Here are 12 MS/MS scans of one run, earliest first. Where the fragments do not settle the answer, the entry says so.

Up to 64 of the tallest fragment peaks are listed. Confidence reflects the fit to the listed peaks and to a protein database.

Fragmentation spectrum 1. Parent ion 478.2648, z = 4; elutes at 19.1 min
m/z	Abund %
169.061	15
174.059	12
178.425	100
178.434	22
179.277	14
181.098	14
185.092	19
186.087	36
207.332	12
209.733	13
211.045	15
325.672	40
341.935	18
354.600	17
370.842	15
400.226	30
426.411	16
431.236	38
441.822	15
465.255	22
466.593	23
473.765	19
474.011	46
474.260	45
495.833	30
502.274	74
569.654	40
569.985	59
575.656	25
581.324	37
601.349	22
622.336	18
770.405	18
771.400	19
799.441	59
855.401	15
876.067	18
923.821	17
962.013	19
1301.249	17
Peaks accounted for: 502.274 [y4+], 799.441 [y7+], 474.011 [prec-NH3++++], 474.260 [prec-NH3++++ iso1], 325.672 [b6++], 431.236 [y3+], 581.324 [y10++], 186.087 [b2+], 400.226 [y7++], 575.656 [y15+++], 466.593 [y12+++], 601.349 [y5+], 465.255 [internal QKAH], 473.765 [prec-H2O++++], 622.336 [y11-NH3++], 169.061 [b2-NH3+]
Putative peptide: GQQKAHVSFKPTVAQQR, 99%
Calculated monoisotopic mass: 1909.0282 Da
Precursor error: +1.0 ppm
Matched intensity: 50%
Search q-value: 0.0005
Stretches of unproven order: G1-Q2, Q3-A5, S8-K10, P11-T12, Q15-R17

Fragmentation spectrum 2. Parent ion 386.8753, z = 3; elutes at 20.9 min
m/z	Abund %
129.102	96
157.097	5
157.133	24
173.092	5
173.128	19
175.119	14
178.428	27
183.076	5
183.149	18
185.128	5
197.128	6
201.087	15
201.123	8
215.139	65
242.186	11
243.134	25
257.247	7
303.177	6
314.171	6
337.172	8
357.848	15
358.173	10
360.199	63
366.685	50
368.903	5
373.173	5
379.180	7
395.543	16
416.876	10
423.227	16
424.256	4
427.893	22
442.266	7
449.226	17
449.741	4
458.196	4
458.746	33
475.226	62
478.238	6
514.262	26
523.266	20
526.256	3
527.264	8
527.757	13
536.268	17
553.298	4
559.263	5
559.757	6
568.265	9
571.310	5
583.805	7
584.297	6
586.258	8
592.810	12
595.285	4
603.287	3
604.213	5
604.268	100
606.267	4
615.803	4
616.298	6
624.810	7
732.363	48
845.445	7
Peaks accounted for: 215.139 [a2+], 366.685 [y6++], 732.363 [y6+], 458.746 [y8++], 514.262 [y9-H2O++], 243.134 [b2+], 523.266 [y9++], 423.227 [y7++], 358.173 [y6-NH3++], 845.445 [y7+], 314.171 [b3+], 449.741 [y8-H2O++]
Putative peptide: LEALK(+42.01)RDGQS, 40%

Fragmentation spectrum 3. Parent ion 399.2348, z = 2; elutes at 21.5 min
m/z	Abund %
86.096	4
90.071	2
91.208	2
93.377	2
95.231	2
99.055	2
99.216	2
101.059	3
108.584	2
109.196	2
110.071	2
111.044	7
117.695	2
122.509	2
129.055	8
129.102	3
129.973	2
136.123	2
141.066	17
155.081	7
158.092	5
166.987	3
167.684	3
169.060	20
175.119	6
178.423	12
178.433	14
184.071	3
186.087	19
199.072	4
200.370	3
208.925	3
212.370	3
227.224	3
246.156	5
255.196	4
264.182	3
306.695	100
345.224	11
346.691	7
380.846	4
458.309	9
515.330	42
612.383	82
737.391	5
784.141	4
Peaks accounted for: 306.695 [y5++], 612.383 [y5+], 515.330 [y4+], 169.060 [b2-NH3+], 186.087 [b2+], 345.224 [y2+], 458.309 [y3+], 155.081 [internal PG], 175.119 [y1+], 158.092 [a2+], 86.096 [L/I immonium]
Putative peptide: GQPGLK(+42.01)R, 90%
Calculated monoisotopic mass: 796.4555 Da
Precursor error: -0.6 ppm
Matched intensity: 67%
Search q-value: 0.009
Stretches of unproven order: G1-Q2

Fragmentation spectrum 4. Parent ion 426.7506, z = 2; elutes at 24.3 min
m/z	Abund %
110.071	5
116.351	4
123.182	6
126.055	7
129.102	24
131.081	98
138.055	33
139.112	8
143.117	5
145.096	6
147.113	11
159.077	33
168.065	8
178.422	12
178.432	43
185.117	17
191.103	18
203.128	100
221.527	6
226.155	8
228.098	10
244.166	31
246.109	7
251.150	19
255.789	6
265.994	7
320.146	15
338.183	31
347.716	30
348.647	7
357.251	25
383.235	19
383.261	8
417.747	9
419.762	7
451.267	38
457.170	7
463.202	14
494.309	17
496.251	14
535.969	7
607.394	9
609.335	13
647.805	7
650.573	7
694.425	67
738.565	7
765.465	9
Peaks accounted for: 131.081 [a2+], 694.425 [y6+], 451.267 [internal SLHL], 159.077 [b2+], 244.166 [y2+], 338.183 [internal SLH], 347.716 [y6++], 357.251 [y3+], 129.102 [y1-H2O+], 251.150 [internal LH], 383.235 [y7++], 494.309 [y4+], 496.251 [b5+], 609.335 [b6+], 147.113 [y1+], 228.098 [b3-H2O+], 417.747 [prec-H2O++], 765.465 [y7+], 607.394 [y5+], 226.155 [y2-H2O+], 246.109 [b3+], 110.071 [H immonium]
Putative peptide: SASLHLPK, 99%
Calculated monoisotopic mass: 851.4865 Da
Precursor error: +0.2 ppm
Matched intensity: 59%
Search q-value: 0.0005
Stretches of unproven order: none

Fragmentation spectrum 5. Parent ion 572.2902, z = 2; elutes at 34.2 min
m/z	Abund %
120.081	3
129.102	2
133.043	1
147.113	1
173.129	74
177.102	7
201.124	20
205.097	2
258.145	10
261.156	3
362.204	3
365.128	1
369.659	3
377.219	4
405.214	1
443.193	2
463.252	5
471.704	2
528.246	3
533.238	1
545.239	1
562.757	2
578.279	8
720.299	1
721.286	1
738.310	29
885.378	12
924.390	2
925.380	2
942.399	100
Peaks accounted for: none made
Putative peptide: no confident match
Several fragments fit a peptide of similar m/z: SLGFC(+57.02)DTTNK, charge 2, m/z 571.76; its peaks: 147.113 [y1+], 201.124 [b2+], 258.145 [b3+], 261.156 [y2+], 362.204 [y3+], 405.214 [b4+], 463.252 [y4+], 578.279 [y5+], 738.310 [y6+], 885.378 [y7+], 942.399 [y8+]

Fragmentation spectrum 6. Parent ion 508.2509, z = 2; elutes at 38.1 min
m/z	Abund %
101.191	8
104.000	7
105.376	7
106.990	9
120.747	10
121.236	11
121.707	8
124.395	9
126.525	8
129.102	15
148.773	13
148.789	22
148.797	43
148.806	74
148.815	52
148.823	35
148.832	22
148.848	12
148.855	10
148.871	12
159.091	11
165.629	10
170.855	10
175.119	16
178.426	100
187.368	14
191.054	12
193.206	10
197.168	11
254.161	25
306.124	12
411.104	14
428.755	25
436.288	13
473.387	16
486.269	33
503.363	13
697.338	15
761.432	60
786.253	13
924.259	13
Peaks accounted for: none made
Putative peptide: no confident match

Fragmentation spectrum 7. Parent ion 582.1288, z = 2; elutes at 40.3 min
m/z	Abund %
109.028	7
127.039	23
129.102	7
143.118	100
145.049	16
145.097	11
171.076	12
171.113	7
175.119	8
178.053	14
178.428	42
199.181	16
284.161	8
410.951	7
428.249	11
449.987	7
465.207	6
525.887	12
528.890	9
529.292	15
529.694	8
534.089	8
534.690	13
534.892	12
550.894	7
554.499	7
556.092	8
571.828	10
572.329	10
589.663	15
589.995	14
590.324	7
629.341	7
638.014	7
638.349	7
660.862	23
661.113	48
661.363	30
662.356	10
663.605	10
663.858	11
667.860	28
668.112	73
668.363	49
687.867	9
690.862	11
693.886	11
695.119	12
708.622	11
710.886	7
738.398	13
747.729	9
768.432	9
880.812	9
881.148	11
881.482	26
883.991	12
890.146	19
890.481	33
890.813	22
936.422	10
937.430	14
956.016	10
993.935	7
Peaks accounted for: none made
Putative peptide: no confident match

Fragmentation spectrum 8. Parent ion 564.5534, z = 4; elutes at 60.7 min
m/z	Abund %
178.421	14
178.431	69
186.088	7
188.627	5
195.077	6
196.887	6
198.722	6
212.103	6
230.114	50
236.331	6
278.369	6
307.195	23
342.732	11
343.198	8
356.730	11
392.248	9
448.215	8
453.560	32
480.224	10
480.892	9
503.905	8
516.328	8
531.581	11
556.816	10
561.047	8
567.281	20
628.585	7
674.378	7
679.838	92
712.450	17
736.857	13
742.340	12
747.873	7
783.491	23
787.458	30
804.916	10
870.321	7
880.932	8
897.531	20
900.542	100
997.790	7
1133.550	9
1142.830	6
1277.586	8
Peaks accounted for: 679.838 [y11++], 453.560 [y11+++], 307.195 [b5++], 783.491 [b7+], 567.281 [y9++], 897.531 [b8+], 712.450 [b6+], 736.857 [y12++], 356.730 [b6++], 392.248 [b7++], 1133.550 [y9+], 516.328 [b4+]
Putative peptide: FVRLPVANPQAC(+57.02)ENWLRGK, 90%
Calculated monoisotopic mass: 2254.1793 Da
Precursor error: +2.3 ppm
Matched intensity: 37%
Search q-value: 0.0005
Stretches of unproven order: F1-L4, P9-Q10, A11-K19

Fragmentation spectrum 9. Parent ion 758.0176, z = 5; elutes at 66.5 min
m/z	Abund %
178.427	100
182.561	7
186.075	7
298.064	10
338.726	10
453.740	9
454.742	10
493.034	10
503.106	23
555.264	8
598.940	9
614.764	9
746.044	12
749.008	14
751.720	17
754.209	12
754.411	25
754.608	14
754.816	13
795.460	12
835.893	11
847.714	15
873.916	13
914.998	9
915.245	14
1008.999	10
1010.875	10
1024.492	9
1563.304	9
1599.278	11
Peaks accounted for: none made
Putative peptide: no peptide assigned

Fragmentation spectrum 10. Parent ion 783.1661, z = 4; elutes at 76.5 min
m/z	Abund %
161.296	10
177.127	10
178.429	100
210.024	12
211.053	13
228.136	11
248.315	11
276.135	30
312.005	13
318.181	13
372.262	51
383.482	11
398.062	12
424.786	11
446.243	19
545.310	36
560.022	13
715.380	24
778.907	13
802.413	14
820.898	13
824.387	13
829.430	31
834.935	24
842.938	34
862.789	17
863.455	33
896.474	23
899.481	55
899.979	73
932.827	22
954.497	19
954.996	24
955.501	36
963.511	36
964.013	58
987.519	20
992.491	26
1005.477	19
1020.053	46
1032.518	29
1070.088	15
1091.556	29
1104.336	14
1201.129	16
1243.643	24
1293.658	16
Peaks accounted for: 899.979 [y15++ iso1], 964.013 [y16++ iso1], 899.481 [y15++], 372.262 [y3+], 1020.053 [y17++], 545.310 [b5+], 955.501 [y16-NH3++ iso1], 963.511 [y16++], 842.938 [y14++], 829.430 [y22+++], 1091.556 [b11+], 992.491 [b10+], 954.996 [y16-NH3++], 1243.643 [y22++], 446.243 [b4+], 954.497 [y16-H2O++], 318.181 [b3+], 778.907 [y13++]
Putative peptide: GLFQVVSGGM(+15.99)VLQLQQGDQVWVEKDPKK, 90%
Calculated monoisotopic mass: 3128.6329 Da
Precursor error: +0.8 ppm
Matched intensity: 52%
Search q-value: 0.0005
Stretches of unproven order: G1-F3, S7-M10, Q16-D25, P26-K28

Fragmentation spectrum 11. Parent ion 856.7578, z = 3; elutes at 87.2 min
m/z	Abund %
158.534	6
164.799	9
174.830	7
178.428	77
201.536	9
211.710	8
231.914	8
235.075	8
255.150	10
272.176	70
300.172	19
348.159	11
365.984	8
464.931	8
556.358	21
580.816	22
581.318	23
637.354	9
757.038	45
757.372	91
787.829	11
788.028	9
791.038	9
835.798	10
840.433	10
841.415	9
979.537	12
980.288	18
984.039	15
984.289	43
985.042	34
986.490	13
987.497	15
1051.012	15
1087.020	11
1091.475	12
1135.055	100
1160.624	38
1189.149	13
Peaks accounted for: 1135.055 [y20++], 757.372 [y20+++ iso1], 272.176 [a2+], 757.038 [y20+++], 1160.624 [y10+], 581.318 [y10++ iso1], 580.816 [y10++], 556.358 [y5+], 300.172 [b2+], 1051.012 [y18++], 986.490 [y17++], 840.433 [y15++], 637.354 [y11++]
Putative peptide: WLPAEYEDGFSLPYGWTPGVKR, 90%
Calculated monoisotopic mass: 2567.2485 Da
Precursor error: +1.2 ppm
Matched intensity: 55%
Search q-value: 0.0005
Stretches of unproven order: W1-L2, P3-A4, Y6-E7, D8-S11, P13-T17, P18-R22

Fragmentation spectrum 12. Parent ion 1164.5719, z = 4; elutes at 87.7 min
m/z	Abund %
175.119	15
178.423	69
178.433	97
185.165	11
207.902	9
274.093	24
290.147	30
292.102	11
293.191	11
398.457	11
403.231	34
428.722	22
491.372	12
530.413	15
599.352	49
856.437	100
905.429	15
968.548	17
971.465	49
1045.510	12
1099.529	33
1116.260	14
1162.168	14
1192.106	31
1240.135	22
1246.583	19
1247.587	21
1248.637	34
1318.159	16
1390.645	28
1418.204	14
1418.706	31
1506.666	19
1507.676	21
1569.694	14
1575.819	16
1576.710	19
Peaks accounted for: none made
Putative peptide: unassigned

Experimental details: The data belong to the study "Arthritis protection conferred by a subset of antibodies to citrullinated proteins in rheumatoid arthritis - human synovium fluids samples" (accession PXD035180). Sample: Homo sapiens. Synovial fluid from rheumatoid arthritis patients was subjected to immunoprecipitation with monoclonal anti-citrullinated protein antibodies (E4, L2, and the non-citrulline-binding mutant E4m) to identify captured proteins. Sample conditions: material: synovial fluid, immunoprecipitated; clinical group: rheumatoid arthritis. The digest was prepared with trypsin. Instrument used: Orbitrap Fusion Lumos. Fragmentation used: HCD.